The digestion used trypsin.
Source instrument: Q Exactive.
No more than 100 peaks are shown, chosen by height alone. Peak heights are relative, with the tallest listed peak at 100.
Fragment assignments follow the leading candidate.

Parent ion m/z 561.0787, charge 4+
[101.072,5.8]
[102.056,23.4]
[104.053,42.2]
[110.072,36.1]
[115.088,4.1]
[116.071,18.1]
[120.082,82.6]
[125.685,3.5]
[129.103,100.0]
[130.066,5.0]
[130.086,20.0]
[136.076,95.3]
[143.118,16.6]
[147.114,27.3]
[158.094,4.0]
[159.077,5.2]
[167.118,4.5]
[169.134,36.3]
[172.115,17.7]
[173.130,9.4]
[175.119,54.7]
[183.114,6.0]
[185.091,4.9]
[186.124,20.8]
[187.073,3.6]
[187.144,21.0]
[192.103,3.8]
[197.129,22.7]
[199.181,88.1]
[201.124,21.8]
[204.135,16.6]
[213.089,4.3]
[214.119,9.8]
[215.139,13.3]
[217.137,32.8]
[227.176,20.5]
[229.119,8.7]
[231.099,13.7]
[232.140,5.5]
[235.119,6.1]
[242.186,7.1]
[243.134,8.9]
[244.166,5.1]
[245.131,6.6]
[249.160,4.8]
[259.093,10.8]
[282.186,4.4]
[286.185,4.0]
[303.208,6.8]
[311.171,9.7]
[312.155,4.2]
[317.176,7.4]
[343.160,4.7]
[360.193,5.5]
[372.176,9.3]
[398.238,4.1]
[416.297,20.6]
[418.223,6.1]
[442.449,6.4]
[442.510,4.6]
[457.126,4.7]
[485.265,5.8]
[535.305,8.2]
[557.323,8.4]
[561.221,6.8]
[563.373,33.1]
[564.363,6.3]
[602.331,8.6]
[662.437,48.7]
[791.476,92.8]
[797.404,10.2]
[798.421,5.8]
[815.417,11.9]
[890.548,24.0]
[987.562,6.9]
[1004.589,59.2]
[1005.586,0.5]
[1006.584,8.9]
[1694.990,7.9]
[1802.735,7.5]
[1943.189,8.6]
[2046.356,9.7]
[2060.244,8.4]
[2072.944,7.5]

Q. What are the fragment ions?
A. [(102.06, "Imm-E"), (120.08, "Imm-F"), (158.09, "y1-NH3"), (175.12, "y1"), (199.18, "a2"), (227.18, "b2"), (282.19, "y4++"), (286.19, "y2-NH3"), (303.21, "y2"), (311.17, "internal-PVN"), (312.16, "internal-VDP"), (343.16, "internal-NVE"), (372.18, "internal-IEE"), (416.30, "y3"), (485.27, "b4"), (563.37, "y4"), (662.44, "y5"), (791.48, "y6"), (890.55, "y7"), (987.56, "y8-NH3"), (1004.59, "y8"), (1005.59, "y8 M+1")]

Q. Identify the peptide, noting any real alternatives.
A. {"IIEELKTVDPVNVEVFLKR": 0.99}

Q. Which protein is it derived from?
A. MinD/ParA family protein (FUT82_06140, A0A0B7GVC9, Treponema phagedenis), residues 195 to 213.

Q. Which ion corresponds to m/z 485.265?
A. What appears at m/z 485.265 is b4, namely the first 4 residues (IIEE), charge 1+.

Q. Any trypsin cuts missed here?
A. Missed sites: 2, after K6 and K18.